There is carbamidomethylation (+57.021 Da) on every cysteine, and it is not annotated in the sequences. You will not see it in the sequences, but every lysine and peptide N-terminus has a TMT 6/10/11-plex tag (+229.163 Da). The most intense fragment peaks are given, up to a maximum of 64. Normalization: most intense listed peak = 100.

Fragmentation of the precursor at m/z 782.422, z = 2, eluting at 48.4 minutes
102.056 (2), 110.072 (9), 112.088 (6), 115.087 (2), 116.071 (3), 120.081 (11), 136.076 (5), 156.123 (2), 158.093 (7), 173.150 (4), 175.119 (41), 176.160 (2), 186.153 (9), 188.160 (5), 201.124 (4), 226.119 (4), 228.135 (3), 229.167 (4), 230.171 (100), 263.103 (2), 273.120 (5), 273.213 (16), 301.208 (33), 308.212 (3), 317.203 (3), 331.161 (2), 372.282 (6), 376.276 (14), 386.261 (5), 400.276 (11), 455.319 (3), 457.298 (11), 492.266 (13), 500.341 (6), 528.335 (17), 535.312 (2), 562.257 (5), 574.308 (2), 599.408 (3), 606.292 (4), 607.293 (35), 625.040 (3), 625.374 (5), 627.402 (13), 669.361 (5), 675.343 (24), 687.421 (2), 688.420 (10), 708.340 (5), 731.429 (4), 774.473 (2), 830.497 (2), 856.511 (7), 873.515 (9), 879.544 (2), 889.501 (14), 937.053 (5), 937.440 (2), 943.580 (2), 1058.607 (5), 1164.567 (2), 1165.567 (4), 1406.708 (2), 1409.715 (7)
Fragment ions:
175.119: y1
562.257: y5
675.343: y6
937.440: y8
1164.567: y11
301.208: b1
400.276: b2
457.298: b3
528.335: b4
627.402: b5
774.473: b6
889.501: b7
158.093: y1-NH3
273.120: y2-NH3
273.213: a1
372.282: a2
500.341: a4
599.408: a5
228.135: VGA internal
112.088: imm(R-NH3)
120.081: imm(F)
230.171: tag ion
Potential peptides:
- AVGAVFDISNADR (99%)
PTMs: only the fixed ones
Calculated mass: 1562.8256 Da
Share of listed intensity explained: 61%
Cleavages seen: 9 of 12
Protein: Creatine kinase M-type (Ckm, P07310)
Location: 329-341
Taxon: Mus musculus
Observed mass: 1562.829 Da
Termini: one end was not made by the enzyme
Residues the ladder does not order: S9-D12

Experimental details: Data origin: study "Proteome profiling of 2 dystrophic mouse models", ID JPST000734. Organism(s): Mus musculus. Protease: trypsin. Which instrument and fragmentation? Q Exactive and HCD.